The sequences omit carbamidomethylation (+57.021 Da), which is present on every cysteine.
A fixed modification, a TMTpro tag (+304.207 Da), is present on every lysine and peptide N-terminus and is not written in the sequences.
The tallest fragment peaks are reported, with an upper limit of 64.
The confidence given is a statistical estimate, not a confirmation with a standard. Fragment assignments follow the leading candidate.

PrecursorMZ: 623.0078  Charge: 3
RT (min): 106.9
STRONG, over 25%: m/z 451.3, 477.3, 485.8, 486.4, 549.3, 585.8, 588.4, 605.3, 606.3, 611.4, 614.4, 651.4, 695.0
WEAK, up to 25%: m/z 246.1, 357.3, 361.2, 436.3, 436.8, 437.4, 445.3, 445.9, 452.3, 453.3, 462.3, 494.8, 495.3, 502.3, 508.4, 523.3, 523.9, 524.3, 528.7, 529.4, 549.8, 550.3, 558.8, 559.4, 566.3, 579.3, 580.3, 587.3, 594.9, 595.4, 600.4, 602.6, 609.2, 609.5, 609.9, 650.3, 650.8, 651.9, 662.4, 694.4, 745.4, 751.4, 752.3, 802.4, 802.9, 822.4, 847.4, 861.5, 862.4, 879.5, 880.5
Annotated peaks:
246.1	y2
361.2	y3
445.3	y4-NH3 or b6^2
462.3	y4
523.3	b8^2
549.3	y5
558.8	b9^2
600.4	b10-H2O^2
609.5	b10^2
650.3	y6
751.4	y7
752.3	y7 13C
802.4	b14-H2O^2
822.4	y8
847.4	b15^2
879.5	y9
880.5	y9 13C
Possible peptides:
#1 VAEAITVGATTSTDAR - 0.90
Formula: C72[13C]7H136N20[15N]2O29
Theoretical neutral mass: 1866.0019 Da
Error: -0.2 ppm
Backbone bonds with an ion: 9 of 15
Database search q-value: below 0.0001
Protein match: Alkaline serine exoprotease A (KY5_5185, A0A291QFG7)
Location: 298-313
Organism: Streptomyces formicae
Measured neutral mass: 1866.002 Da

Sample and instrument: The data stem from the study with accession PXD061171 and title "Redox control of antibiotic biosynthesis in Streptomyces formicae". organism=Streptomyces formicae. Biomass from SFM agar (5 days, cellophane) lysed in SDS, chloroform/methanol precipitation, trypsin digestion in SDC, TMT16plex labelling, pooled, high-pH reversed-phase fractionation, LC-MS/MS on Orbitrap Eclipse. The enzyme used for digestion was trypsin. These are CID spectra acquired on Orbitrap Eclipse. Fragment masses are of low resolution, good to about 0.5 m/z.